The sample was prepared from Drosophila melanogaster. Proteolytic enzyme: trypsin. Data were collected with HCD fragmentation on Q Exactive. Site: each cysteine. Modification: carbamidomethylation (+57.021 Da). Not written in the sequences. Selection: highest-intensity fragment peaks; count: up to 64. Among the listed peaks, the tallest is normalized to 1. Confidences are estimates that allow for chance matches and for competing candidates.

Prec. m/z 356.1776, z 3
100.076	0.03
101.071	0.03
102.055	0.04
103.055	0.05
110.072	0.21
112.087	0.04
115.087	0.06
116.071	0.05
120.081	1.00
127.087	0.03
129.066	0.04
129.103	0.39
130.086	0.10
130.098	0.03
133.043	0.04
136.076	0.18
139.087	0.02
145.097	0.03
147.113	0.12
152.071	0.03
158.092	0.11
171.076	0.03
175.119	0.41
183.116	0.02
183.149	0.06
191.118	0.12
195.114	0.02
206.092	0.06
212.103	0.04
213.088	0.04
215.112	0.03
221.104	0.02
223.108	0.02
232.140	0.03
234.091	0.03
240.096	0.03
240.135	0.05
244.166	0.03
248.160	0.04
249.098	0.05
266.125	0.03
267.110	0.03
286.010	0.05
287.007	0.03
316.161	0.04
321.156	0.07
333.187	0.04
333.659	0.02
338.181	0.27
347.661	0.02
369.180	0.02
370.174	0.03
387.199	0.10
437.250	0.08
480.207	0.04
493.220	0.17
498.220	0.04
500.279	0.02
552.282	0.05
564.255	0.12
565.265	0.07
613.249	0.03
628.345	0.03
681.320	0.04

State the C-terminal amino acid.
That is arginine (R).

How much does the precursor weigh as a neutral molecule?
Applying (m/z − 1.00728) × 3 yields 1065.511 Da.

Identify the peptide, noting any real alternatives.
QEKEDVYR (99%)

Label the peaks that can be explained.
y1+ at 175.12 | y2+ at 338.18 | imm. Y at 136.08 | y1-NH3+ at 158.09 | y3+ at 437.25 | y2-NH3+ at 321.16 | y4+ at 552.28 | imm. E at 102.06 | imm. R-NH3 at 112.09 | y5+ at 681.32 | b4-NH3+ at 498.22 | a1+ at 101.07 | b2-H2O+ at 240.10 | b5-NH3+ at 613.25 | b3-NH3+ at 369.18

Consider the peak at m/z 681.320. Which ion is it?
mz=681.320; ion=y5+; description=the last 5 residues (EDVYR), charge 1+

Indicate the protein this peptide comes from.
Myosin heavy chain, muscle (Mhc, P05661), residues 343 to 350; the same sequence is also encoded elsewhere (other genes: 2).

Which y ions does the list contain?
y1, y2, y3, y4 and y5.